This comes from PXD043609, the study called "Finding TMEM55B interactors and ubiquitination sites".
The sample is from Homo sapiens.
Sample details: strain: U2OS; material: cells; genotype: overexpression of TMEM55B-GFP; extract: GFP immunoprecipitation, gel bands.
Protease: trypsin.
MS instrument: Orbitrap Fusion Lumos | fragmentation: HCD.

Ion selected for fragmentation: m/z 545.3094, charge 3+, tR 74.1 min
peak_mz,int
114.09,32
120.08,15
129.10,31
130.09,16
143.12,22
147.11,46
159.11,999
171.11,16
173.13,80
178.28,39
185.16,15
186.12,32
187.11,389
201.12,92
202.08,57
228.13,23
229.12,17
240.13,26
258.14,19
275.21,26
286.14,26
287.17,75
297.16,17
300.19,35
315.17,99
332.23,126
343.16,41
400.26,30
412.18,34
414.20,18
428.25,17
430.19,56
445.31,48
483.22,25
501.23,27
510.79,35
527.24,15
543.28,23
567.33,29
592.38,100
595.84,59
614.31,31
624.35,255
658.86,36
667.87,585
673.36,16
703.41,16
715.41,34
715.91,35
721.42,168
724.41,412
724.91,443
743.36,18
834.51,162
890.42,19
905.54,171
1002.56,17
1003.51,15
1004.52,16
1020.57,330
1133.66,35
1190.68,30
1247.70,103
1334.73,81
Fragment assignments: 147.11 y_1 | 275.21 y_2 | 332.23 y_3 | 445.31 y_4 | 592.38 y_5 | 721.42 y_6 | 834.51 y_7 | 905.54 y_8 | 1020.57 y_9 | 510.79 y_9++ | 1133.66 y_10 | 567.33 y_10++ | 1190.68 y_11 | 595.84 y_11++ | 1247.70 y_12 | 624.35 y_12++ | 1334.73 y_13 | 667.87 y_13++ | 724.41 y_14++ | 187.11 b_2 | 300.19 b_3 | 129.10 y_1-H2O | 130.09 y_1-NH3 | 703.41 y_6-H2O | 1002.56 y_9-H2O | 658.86 y_13-H2O++ | 715.41 y_14-H2O++ | 159.11 a_2 | 143.12 internal GL-CO | 171.11 internal GL | 173.13 internal IS-CO | 186.12 internal GK | 201.12 internal IS | 202.08 internal SGG | 228.13 internal GGL | 229.12 internal LD | 240.13 internal ISG-H2O | 258.14 internal ISG | 286.14 internal GLD | 315.17 internal ISGG | 343.16 internal GGLD | 120.08 immonium F | 715.91 y_14-H2O++ iso1 | 724.91 y_14++ iso1
Potential peptides:
1) SVISGGLDALEFIGKK: secure
Theoretical neutral mass: 1632.9087 Da
Error: -1.4 ppm
Backbone bonds with an ion: 14 of 15
Protein match: Protein FAM114A2 (FAM114A2, Q9NRY5)
Organism: Homo sapiens
Precursor neutral mass: 1632.906 Da